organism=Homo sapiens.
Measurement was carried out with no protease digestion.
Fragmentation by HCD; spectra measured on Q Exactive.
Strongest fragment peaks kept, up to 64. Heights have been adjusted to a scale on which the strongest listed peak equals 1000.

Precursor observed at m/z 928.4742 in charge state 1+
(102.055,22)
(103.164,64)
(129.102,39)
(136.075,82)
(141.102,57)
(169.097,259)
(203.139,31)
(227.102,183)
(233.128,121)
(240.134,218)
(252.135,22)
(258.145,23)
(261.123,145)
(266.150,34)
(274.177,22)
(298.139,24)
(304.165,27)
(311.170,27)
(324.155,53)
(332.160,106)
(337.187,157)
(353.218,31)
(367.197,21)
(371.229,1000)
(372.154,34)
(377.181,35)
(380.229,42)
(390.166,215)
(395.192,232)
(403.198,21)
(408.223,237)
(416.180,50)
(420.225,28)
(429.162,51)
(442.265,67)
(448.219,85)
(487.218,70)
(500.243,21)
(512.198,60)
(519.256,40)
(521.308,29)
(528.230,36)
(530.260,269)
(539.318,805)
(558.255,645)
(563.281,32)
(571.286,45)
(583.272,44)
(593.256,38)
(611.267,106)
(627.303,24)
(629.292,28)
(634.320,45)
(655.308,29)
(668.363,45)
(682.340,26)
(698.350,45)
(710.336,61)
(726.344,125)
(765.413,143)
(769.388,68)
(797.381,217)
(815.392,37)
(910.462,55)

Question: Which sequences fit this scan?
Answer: YPEPAPAAL 99%

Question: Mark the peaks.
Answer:
203.139  y2
274.177  y3
371.229  y4
442.265  y5
539.318  y6
668.363  y7
765.413  y8
261.123  b2
390.166  b3
487.218  b4
558.255  b5
655.308  b6
726.344  b7
797.381  b8
353.218  y4-H2O
233.128  a2
530.260  a5
698.350  a7
769.388  a8
910.462  p-H2O
141.102  int PA-CO
169.097  int PA
227.102  int PE
240.134  int APA
266.150  int PAP
298.139  int EPA
311.170  int APAA
324.155  int PEP
337.187  int PAPA
395.192  int PEPA
408.223  int PAPAA
563.281  int PEPAPA
102.055  imm E
136.075  imm Y

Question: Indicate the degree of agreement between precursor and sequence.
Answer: Using the theoretical m/z of 928.4775, one obtains an error of -3.5 ppm.

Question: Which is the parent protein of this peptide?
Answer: Interferon regulatory factor 2-binding protein 1 (IRF2BP1, Q8IU81), residues 354 to 362.

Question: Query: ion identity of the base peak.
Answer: m/z 371.229 is identified as y4, representing the last 4 residues (PAAL), charge 1+.